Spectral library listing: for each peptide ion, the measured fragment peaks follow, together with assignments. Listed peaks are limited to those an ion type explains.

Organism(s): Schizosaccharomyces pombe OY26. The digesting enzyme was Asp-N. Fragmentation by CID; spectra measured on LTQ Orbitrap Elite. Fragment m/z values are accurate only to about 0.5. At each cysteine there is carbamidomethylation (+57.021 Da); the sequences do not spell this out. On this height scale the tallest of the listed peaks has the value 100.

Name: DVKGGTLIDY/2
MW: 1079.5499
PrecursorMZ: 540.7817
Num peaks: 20
182.0 22 y1+
187.0 12 a2+
215.0 9 b2+
279.0 11 y2-H2O+
297.0 68 y2+
410.1 11 y3+
450.4 16 b9++
457.0 16 b5+
558.3 5 b6+
653.3 6 b7-H2O+
671.3 30 b7+
672.3 6 b7+ M+1
738.3 11 y7+
766.4 7 b8-H2O+
784.4 100 b8+
785.4 28 b8+ M+1
866.4 33 y8+
867.3 8 y8+ M+1
899.4 57 b9+
900.4 16 b9+ M+1
Match probability: 99%

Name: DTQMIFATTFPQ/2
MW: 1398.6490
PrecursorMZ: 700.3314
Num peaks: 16
244.1 17 y2+
391.4 7 y3+
561.4 9 a5+
571.3 10 b5-H2O+
589.3 36 b5+
593.4 28 y5+
664.3 28 y6+
789.3 9 b7-H2O+
793.5 16 y7-H2O+
807.4 40 b7+
811.3 100 y7+
812.4 11 y7+ M+1
908.4 11 b8+
924.6 7 y8+
1138.5 14 b10-H2O+
1156.5 7 b10+
Match probability: 99%